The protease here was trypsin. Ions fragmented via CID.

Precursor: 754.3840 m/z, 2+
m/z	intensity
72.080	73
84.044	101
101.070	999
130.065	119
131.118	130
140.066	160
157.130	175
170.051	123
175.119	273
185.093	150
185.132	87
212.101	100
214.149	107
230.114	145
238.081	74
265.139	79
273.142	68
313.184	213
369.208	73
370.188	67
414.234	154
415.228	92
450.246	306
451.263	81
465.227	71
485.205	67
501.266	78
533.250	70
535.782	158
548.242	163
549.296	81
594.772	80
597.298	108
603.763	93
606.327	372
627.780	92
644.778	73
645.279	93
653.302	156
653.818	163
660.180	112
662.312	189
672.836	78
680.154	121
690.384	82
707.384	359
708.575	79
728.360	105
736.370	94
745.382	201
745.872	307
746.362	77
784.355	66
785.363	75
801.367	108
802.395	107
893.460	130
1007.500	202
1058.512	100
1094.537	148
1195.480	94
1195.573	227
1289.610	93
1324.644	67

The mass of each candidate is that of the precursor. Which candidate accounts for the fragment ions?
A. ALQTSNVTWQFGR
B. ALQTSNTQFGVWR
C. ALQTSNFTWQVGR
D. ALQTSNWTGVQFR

ALQTSNWTGVQFR, choice D.

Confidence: 99%
Peak identities:
175.119  y1
450.246  y3
606.327  y5
707.384  y6
893.460  y7
1007.500  y8
1094.537  y9
1195.573  y10
313.184  b3
414.234  b4
501.266  b5
1058.512  b10
653.818  y11-NH3^2
597.298  b6-H2O
784.355  b7-NH3
745.382  precursor-H2O^2
745.872  precursor-NH3^2
72.080  imm. V
84.044  imm. Q-NH3
101.070  imm. Q